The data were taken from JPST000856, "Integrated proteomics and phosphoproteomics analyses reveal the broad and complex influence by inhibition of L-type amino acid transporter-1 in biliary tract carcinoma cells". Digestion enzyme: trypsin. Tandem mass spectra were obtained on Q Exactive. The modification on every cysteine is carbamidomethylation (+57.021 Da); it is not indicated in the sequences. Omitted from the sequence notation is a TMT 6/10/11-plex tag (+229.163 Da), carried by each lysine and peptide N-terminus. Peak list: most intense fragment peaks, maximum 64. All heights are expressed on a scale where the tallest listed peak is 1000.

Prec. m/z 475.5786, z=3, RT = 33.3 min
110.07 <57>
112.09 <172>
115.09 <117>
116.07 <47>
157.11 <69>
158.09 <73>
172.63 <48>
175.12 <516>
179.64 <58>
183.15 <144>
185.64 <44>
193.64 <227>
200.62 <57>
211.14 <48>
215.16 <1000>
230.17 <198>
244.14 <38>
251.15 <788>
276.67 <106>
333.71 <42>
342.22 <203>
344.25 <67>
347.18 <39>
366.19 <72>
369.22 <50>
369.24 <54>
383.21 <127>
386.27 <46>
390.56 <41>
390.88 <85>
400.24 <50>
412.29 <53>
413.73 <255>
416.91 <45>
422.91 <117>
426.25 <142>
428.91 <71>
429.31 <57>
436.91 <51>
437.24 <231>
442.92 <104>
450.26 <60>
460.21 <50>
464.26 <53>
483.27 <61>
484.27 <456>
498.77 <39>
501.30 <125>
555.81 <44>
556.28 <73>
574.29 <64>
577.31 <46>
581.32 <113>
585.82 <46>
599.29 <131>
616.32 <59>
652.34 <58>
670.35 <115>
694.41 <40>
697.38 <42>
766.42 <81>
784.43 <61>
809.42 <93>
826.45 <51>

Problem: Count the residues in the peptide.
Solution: 9 residues in total.

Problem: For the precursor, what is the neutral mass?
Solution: 1423.714 Da, from (m/z − 1.00728) × 3.

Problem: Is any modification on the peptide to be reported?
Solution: Yes, it bears phosphorylation on S7.

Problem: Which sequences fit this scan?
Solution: RDPISES[Phospho]RR [0.98]

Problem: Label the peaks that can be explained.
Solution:
y1 175.12
b1 386.27
b1^2 193.64
b2 501.30
b2^2 251.15
b6^2 464.26
y1-H2O 157.11
y1-NH3 158.09
y3-H3PO4 400.24
y3-H3PO4^2 200.62
y5-H3PO4 616.32
y7-H3PO4 826.45
y7-H3PO4^2 413.73
b2-NH3 484.27
b3-NH3 581.32
b4-NH3 694.41
b7-H3PO4^2 498.77
precursor-H3PO4^3 442.92
imm R-NH3 112.09
tag ion 230.17

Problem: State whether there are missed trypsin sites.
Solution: missed=2; after R1 and R8.

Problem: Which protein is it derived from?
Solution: Frizzled-6 (FZD6, O60353), residues 513 to 521.

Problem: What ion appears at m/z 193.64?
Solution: For m/z 193.64, the assignment is b1^2: the first residue (R), charge 2+.